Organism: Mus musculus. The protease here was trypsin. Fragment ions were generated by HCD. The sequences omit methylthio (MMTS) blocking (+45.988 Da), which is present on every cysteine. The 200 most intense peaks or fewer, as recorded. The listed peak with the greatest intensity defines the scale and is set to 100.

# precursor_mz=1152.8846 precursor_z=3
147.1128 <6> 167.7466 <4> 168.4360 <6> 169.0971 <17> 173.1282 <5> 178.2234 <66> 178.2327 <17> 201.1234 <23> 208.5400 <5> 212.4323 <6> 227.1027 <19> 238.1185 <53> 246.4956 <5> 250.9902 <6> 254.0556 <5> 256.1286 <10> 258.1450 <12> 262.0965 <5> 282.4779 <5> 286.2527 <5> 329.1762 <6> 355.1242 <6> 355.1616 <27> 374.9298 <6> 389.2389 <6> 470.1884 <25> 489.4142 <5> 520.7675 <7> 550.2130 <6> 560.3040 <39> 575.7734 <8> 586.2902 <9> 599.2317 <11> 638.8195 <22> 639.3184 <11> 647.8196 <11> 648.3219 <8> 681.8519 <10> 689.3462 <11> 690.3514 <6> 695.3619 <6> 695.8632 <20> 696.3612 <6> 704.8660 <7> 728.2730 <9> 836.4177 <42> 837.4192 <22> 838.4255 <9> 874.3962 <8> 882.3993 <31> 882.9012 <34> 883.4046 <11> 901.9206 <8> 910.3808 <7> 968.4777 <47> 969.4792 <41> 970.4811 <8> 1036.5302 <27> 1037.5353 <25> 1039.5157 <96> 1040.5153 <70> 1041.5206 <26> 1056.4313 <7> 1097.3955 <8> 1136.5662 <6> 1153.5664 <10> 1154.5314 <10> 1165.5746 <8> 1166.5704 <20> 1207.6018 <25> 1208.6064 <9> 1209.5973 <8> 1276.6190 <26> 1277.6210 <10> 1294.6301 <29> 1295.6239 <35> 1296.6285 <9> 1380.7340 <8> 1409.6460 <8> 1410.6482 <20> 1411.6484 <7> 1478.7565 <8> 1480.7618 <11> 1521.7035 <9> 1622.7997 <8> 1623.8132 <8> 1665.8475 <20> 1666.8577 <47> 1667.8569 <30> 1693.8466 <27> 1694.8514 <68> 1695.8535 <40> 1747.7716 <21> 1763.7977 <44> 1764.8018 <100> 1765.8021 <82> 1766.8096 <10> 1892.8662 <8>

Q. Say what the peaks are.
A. 147.1128 [y1 +K]; 389.2389 [y3 +IE]; 560.3040 [y5 +GN]; 689.3462 [y6 +E]; 836.4177 [y7 +F]; 1036.5302 [y9 +SL]; 1165.5746 [y10 +E]; 1409.6460 [y12 +DE]; 1763.7977 [y15 +PEQ]; 882.3993 [y15²⁺]; 586.2902 [b6]; 968.4777 [b10]; 1039.5157 [b11 +A]; 1136.5662 [b12 +P]; 1207.6018 [b13 +A]; 1294.6301 [b14 +S]; 647.8196 [b14²⁺]; 1478.7565 [b16 +LA]; 1622.7997 [b18 +SG]; 1693.8466 [b19 +A]; 355.1616 [b4-H2O]; 1276.6190 [b14-H2O]; 638.8195 [b14-H2O²⁺]; 695.3619 [b15-H2O²⁺]; 201.1234 [a2]; 258.1450 [a3]; 1665.8475 [a19]; 169.0971 [internal-AP]; 227.1027 [internal-PE]; 238.1185 [internal-PAS-H2O]; 256.1286 [internal-PAS]; 470.1884 [internal-PEQD]; 599.2317 [internal-PEQDE]; 728.2730 [internal-PEQDEE]; 639.3184 [b14-H2O²⁺ isotope]; 648.3219 [b14²⁺ isotope]; 690.3514 [y6 isotope]; 837.4192 [y7 isotope]; 838.4255 [y7 2nd isotope]; 882.9012 [y15²⁺ isotope]; 883.4046 [y15²⁺ 2nd isotope]; 969.4792 [b10 isotope]; 970.4811 [b10 2nd isotope]; 1037.5353 [y9 isotope]; 1040.5153 [b11 isotope]; 1041.5206 [b11 2nd isotope]; 1208.6064 [b13 isotope]; 1277.6210 [b14-H2O isotope]; 1295.6239 [b14 isotope]; 1296.6285 [b14 2nd isotope]; 1623.8132 [b18 isotope]

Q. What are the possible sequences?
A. {"DLGSGRPVADAPASLASGAPEQDEESLFEGNIEK": "near certain"}